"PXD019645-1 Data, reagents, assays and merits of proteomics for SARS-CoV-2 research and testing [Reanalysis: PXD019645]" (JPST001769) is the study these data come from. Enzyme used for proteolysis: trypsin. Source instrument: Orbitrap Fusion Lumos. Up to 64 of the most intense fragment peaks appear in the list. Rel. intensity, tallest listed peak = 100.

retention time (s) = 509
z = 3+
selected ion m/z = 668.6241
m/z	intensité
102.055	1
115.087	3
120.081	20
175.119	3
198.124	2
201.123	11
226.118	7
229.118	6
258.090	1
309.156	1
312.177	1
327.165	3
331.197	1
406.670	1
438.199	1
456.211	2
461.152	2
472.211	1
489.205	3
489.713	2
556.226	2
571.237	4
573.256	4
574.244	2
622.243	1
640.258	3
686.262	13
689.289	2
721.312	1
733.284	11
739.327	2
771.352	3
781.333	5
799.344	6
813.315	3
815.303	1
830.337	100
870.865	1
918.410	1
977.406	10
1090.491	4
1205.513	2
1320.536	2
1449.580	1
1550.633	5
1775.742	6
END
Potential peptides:
1. VEPQTEDDLFPC(+57.02)TC(+57.02)HR (99%)
Modified residues: carbamidomethylation on C12 and carbamidomethylation on C14 | Formula: C83H126N24O30S2 | Monoisotopic mass: 2002.8513 Da | Precursor error: -0.4 ppm | Cleavages seen: 13 of 15 | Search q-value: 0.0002
Ion assignments:
- 102.055: imm E
- 120.081: imm F
- 175.119: y1
- 198.124: PQ-28 internal
- 201.123: a2
- 226.118: PQ internal
- 229.118: b2
- 258.090: PC(+57.02) internal
- 309.156: PQT-18 internal
- 312.177: y2
- 327.165: PQT internal
- 406.670: y6-18(2+)
- 456.211: EPQT internal
- 461.152: TEDD internal
- 472.211: y3
- 489.205: y7(2+)
- 556.226: y4-17
- 571.237: PQTED internal
- 573.256: y4
- 686.262: PQTEDD internal
- 733.284: y5
- 771.352: a7
- 781.333: b7-18
- 799.344: b7
- 813.315: y6-17
- 830.337: y6
- 977.406: y7
- 1090.491: y8
- 1205.513: y9
- 1320.536: y10
- 1449.580: y11
- 1550.633: y12
- 1775.742: y14